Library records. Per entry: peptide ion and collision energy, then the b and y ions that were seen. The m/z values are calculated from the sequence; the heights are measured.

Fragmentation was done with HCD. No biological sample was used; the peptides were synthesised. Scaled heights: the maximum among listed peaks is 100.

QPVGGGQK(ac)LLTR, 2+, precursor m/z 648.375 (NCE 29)
175.119	24	y(1)
226.119	17	b(2)
276.167	47	y(2)
325.187	13	b(3)
389.251	53	y(3)
400.753	5	y(6)^2
429.264	6	y(7)^2
457.775	7	y(8)^2
486.285	24	y(9)^2
496.251	7	b(6)
502.335	37	y(4)
535.819	21	y(10)^2
584.346	21	y(11)^2
624.310	6	b(7)
672.440	38	y(5)
800.499	17	y(6)
857.520	39	y(7)
914.542	38	y(8)
971.563	100	y(9)
1070.632	57	y(10)

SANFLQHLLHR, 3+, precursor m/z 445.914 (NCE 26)
159.076	48	b(2)
175.119	19	y(1)
273.119	8	b(3)
312.178	17	y(2)
338.206	15	y(5)^2
402.235	10	y(6)^2
420.188	2	b(4)
425.262	21	y(3)
458.777	37	y(7)^2
532.312	47	y(8)^2
538.346	17	y(4)
581.312	32	b(10)^2
589.333	100	y(9)^2
624.852	15	y(10)^2
675.405	23	y(5)
803.464	14	y(6)
916.548	6	y(7)

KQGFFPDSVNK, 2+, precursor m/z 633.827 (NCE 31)
147.113	23	y(1)
257.161	16	b(2)
261.156	77	y(2)
330.172	7	y(6)^2
360.224	12	y(3)
447.256	41	y(4)
461.251	12	b(4)
560.775	16	b(10)^2
608.319	33	b(5)
659.336	100	y(6)
806.404	39	y(7)
820.399	23	b(7)
907.431	23	b(8)
953.473	13	y(8)
1006.499	32	b(9)
1010.494	88	y(9)
1120.542	20	b(10)
1138.553	25	y(10)

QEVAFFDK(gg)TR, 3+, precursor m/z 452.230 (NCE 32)
175.119	12	y(1)
258.108	11	b(2)
259.656	2	y(3)^2
276.167	31	y(2)
317.169	2	y(4)^2
357.177	11	b(3)
390.704	9	y(5)^2
428.214	12	b(4)
464.238	5	y(6)^2
518.305	44	y(3)
575.282	6	b(5)
633.331	100	y(4)
780.400	56	y(5)
927.468	12	y(6)
998.505	5	y(7)

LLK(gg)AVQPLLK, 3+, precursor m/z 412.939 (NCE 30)
147.113	19	y(1)
227.175	16	b(2)
235.160	2	b(3)^2
235.670	14	y(4)^2
260.197	40	y(2)
270.679	2	b(4)^2
320.213	5	b(5)^2
373.281	12	y(3)
469.313	12	b(3)
470.334	100	y(4)
505.821	6	y(8)^2
540.350	13	b(4)
598.392	6	y(5)
639.419	20	b(5)
697.461	8	y(6)
767.477	3	b(6)
768.498	11	y(7)

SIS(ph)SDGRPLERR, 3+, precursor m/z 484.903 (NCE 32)
166.114	19	y(2)^2
175.119	94	y(1)
201.123	36	b(2)
331.220	9	y(2)
335.703	15	y(5)^2
368.122	3	b(3)
442.265	100	y(7)^2
499.778	33	y(8)^2
543.294	34	y(9)^2
626.793	25	y(10)^2
670.399	13	y(5)

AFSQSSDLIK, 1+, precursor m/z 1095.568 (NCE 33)
147.113	21	y(1)
219.113	41	b(2)
260.197	22	y(2)
306.145	18	b(3)
373.281	37	y(3)
434.203	17	b(4)
488.308	38	y(4)
521.235	26	b(5)
575.340	37	y(5)
662.372	41	y(6)
723.294	100	b(7)
790.430	14	y(7)
836.378	40	b(8)
877.463	42	y(8)

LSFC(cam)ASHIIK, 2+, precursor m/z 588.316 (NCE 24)
147.113	18	y(1)
201.123	17	b(2)
260.197	11	y(2)
348.192	2	b(3)
373.281	6	y(3)
414.723	7	y(7)^2
458.721	2	b(8)^2
488.258	100	y(8)^2
508.222	3	b(4)
510.340	5	y(4)
531.774	53	y(9)^2
579.260	1	b(5)
597.372	16	y(5)
668.409	24	y(6)
803.350	5	b(7)
828.440	34	y(7)
916.435	13	b(8)
975.508	30	y(8)
1029.519	19	b(9)
1062.540	14	y(9)

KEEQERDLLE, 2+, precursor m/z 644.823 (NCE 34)
148.060	52	y(1)
258.145	21	b(2)
261.145	38	y(2)
387.187	10	b(3)
400.698	4	b(6)^2
458.212	100	b(7)^2
514.754	65	b(8)^2
515.246	23	b(4)
571.296	48	b(9)^2
774.399	15	y(6)
902.458	25	y(7)
915.417	12	b(7)
1028.501	12	b(8)
1031.500	58	y(8)
1141.585	4	b(9)
1160.543	38	y(9)

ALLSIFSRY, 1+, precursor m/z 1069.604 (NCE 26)
182.081	6	y(1)
298.213	8	b(3)
338.182	6	y(2)
385.245	17	b(4)
425.214	9	y(3)
498.329	18	b(5)
572.283	9	y(4)
645.397	18	b(6)
685.367	9	y(5)
732.429	6	b(7)
772.399	6	y(6)
888.530	100	b(8)

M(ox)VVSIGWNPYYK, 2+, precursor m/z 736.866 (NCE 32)
147.113	7	y(1)
247.111	84	b(2)
310.176	25	y(2)
346.180	87	b(3)
433.212	9	b(4)
473.239	7	y(3)
570.292	100	y(4)
603.317	1	b(6)
684.335	23	y(5)
870.414	9	y(6)
927.436	47	y(7)
1040.520	14	y(8)
1127.552	44	y(9)
1226.620	29	y(10)
1325.689	2	y(11)

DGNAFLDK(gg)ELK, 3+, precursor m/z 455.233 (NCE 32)
147.113	63	y(1)
173.056	20	b(2)
260.197	36	y(2)
287.099	31	b(3)
358.136	38	b(4)
389.239	22	y(3)
430.248	9	y(6)^2
505.204	14	b(5)
631.377	37	y(4)
746.404	100	y(5)
859.488	50	y(6)
1006.557	19	y(7)
1077.594	5	y(8)

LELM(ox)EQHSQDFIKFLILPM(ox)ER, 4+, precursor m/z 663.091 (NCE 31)
175.119	7	y(1)
243.134	73	b(2)
274.628	12	y(4)^2
304.162	3	y(2)
331.171	3	y(5)^2
356.218	7	b(3)
449.210	2	b(7)^2
451.197	2	y(3)
503.253	2	b(4)
548.250	100	y(4)
581.836	12	y(9)^2
614.269	11	b(10)^2
661.334	53	y(5)
663.677	2	b(16)^3
673.356	2	y(16)^3
716.370	4	y(17)^3
765.382	7	y(18)^3
769.426	1	y(12)^2
774.418	61	y(6)
782.734	2	b(19)^3
803.076	21	y(19)^3
808.393	2	b(13)^2
825.748	2	b(20)^3
846.091	8	y(20)^3
876.971	8	y(14)^2
881.927	8	b(14)^2
887.502	37	y(7)
938.469	5	b(15)^2
945.501	7	y(15)^2
995.011	3	b(16)^2
1009.530	3	y(16)^2
1034.570	37	y(8)
1074.051	4	y(17)^2
1147.569	2	y(18)^2
1162.665	8	y(9)
1227.531	4	b(10)
1374.599	10	b(11)
1487.683	7	b(12)